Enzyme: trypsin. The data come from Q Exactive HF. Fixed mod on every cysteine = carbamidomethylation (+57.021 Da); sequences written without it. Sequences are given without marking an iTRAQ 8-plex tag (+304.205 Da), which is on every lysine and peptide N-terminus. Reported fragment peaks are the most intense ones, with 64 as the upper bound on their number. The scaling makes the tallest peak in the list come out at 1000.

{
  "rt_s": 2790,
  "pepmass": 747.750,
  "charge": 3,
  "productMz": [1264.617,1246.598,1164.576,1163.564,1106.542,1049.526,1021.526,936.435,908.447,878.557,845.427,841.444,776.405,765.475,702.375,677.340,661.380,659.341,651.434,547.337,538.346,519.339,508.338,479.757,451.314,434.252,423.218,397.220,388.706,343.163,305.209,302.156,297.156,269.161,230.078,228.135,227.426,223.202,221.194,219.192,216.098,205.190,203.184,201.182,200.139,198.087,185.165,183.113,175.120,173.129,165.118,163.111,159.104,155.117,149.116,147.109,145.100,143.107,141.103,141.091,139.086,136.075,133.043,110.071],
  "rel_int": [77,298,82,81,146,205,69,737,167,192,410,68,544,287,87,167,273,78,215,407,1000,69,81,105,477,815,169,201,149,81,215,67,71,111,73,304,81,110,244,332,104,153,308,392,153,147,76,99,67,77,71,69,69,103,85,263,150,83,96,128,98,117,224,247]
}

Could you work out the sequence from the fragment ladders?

Precursor record: m/z 747.750 | charge 3+ | neutral mass 2240.228 Da.

y series, read from the C-terminus, starting from water plus a proton (19.018):
y1 451.314: +432.296 = K(+304.21)
y2 538.346: +87.032 = S
y3 651.434: +113.088 = L/I
y4 765.475: +114.041 = N
y5 878.557: +113.082 = L/I
End of the y ladder to MH+: 1362.68 = residues left unassigned

b ions in order from the N-terminus, measured from a proton (1.007):
b1 434.252: +433.245 = E with the terminal +304.21
b2 547.337: +113.085 = L/I
b3 661.380: +114.043 = N
b4 776.405: +115.025 = D
b5 936.435: +160.030 = C(+57.02)
b6 1049.526: +113.091 = L/I
b7 1106.542: +57.016 = G
b8 1163.564: +57.022 = G
b9 1264.617: +101.053 = T

b 1264.617 plus y 878.557 differs from the neutral mass plus two protons by 99.07 = V

The peptide that matches is EINDCIGGTVLNISK, with a calculated mass of 2240.230 Da. Note that the steps do not separate L from I.

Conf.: firm
Fragment matches:
133.043  Imm-C(cam)
198.087  int(GGT-H2O)
200.139  int(IN-CO)
216.098  int(GGT)
228.135  int(IN)
230.078  int(ND)
305.209  intact tag
343.163  int(IND)
434.252  b1
451.314  y1
519.339  a2
538.346  y2
547.337  b2
651.434  y3
661.380  b3
765.475  y4
776.405  b4
878.557  y5
908.447  a5
936.435  b5
1021.526  a6
1049.526  b6
1106.542  b7
1163.564  b8
1164.576  b8 isotope
1246.598  b9-H2O
1264.617  b9